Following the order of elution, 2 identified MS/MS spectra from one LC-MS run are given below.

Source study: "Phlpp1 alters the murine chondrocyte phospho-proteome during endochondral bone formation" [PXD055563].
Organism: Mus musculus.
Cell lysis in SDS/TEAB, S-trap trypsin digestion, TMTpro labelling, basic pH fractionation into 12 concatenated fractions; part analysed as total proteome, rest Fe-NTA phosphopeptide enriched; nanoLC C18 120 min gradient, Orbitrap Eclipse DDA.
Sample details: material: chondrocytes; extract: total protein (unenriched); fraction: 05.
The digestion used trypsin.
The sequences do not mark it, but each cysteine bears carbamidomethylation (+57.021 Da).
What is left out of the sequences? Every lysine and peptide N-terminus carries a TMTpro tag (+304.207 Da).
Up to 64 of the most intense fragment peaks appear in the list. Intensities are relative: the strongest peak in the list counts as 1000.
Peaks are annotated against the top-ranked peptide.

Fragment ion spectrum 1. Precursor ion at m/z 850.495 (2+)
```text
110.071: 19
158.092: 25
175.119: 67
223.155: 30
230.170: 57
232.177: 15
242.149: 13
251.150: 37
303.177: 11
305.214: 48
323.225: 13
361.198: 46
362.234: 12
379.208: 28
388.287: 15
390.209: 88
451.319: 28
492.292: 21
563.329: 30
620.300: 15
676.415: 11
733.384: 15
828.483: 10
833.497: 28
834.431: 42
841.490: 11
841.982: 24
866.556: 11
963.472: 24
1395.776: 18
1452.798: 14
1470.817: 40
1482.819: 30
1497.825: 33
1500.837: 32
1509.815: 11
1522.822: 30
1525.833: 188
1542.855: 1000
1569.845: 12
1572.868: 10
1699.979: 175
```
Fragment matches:
y1: 175.119
y3: 303.177
y4: 390.209
y6: 620.300
y7: 733.384
y8: 834.431
y9: 963.472
b2: 866.556
y1-17: 158.092
parent-18^2: 841.490
parent-17^2: 841.982
parent: 1699.979
tag ion: 305.214
Best candidate: KETITESAGR
Confidence: 90%

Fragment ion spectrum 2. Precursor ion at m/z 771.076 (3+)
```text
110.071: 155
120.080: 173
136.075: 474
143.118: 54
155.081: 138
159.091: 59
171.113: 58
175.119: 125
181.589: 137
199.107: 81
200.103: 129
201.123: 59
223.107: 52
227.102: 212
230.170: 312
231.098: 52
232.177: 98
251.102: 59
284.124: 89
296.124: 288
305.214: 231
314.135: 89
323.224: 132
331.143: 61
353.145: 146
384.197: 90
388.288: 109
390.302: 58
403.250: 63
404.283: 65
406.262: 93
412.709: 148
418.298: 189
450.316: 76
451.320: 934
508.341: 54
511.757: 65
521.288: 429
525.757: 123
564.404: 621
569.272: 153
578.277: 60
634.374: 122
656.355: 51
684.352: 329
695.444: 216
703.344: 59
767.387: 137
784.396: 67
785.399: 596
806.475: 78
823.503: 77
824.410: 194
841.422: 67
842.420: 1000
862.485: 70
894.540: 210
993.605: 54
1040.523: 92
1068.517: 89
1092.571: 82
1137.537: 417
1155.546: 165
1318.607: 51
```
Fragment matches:
y1: 451.320
y2: 564.404
y3: 695.444
y4: 823.503
y5: 894.540
y6: 993.605
b1: 406.262
b2: 521.288
b3: 684.352
b4: 785.399
b5: 842.420
b7: 1068.517
b8: 1155.546
b9: 1318.607
y4-17: 806.475
b4-18: 767.387
b5-18: 824.410
b8-18: 1137.537
a3: 656.355
a7: 1040.523
VA-28 internal: 143.118
GP internal: 155.081
VA internal: 171.113
PE-28 internal: 199.107
AQ internal: 200.103
SY-28 internal: 223.107
PE internal: 227.102
SY internal: 251.102
GPE internal: 284.124
PES-18 internal: 296.124
PES internal: 314.135
AQM internal: 331.143
imm. Y: 136.075
tag ion: 305.214
Best candidate: TDYTGPESYVAQMIK
Confidence: 99%